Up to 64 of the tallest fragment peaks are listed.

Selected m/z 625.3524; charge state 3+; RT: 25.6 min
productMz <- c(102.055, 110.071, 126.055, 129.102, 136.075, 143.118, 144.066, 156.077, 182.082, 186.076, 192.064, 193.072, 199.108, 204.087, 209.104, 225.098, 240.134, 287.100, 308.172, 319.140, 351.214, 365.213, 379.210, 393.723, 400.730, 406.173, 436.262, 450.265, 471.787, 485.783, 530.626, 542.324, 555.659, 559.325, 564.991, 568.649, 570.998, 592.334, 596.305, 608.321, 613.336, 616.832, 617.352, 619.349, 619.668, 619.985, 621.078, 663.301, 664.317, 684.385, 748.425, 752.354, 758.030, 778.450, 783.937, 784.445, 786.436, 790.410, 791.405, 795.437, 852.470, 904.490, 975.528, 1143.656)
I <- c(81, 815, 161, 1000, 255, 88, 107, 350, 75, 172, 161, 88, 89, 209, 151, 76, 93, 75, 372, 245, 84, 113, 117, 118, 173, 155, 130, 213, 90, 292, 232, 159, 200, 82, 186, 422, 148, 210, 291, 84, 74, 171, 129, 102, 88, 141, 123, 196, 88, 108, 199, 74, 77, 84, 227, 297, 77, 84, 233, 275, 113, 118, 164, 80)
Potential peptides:
#1 VAHAKAAHLALKSAVSHY | 99%
Modified residues: none | Calculated mass: 1873.0323 Da | Share of listed intensity explained: 50% | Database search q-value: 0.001 | Protein's organism: Diaphorina citri | Neutral mass: 1873.035 Da | Stretches of unproven order: V1-A2, S13-V15
Labelled peaks: 110.071: immonium H, 568.649: y16^3, 308.172: b3, 784.445: y15^2 M+1, 485.783: b10^2, 136.075: immonium Y, 319.140: y2, 791.405: y7, 783.937: y15^2, 450.265: b9^2, 748.425: y14^2, 663.301: y6, 975.528: y9, 542.324: b11^2, 406.173: y3, 209.104: internal AH, 904.490: y8, 393.723: b8^2, 379.210: b4, 852.470: y16^2, 684.385: y13^2, 619.349: precursor-H2O^3, 619.668: precursor-NH3^3, 143.118: a2, 778.450: b16^2, 351.214: a4, 786.436: b8, 225.098: internal SH, 182.082: y1, 613.336: y11^2

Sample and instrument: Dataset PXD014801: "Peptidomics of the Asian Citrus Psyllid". Taxon: Diaphorina citri. Was there a digestion step? No, the peptides were measured without protease treatment. Source instrument: Orbitrap Fusion Lumos.